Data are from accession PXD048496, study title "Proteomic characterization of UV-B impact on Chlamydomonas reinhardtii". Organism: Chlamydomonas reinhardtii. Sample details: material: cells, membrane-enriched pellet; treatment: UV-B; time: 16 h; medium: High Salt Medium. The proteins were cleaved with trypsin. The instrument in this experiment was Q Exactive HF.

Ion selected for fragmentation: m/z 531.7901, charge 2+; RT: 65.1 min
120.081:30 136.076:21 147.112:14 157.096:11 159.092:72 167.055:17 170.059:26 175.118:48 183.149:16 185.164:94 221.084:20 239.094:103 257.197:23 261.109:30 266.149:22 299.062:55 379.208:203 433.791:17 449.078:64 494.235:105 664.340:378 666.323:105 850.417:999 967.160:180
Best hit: LVWGIDGFR
How sure: almost certain, 99%
Competing matches: none
PTMs: none; Theoretical neutral mass: 1061.5658 Da; Precursor error: -0.2 ppm; Share of listed intensity explained: 73%; Protein match: Uncharacterized protein (CHLRE_03g177350v5, A8IDT3); Protein's organism: Chlamydomonas reinhardtii; Precursor neutral mass: 1061.566 Da
Labelled peaks: y1 175.118, y3 379.208, y4 494.235, y6 664.340, y7 850.417, a2 185.164, immonium F 120.081, immonium W 159.092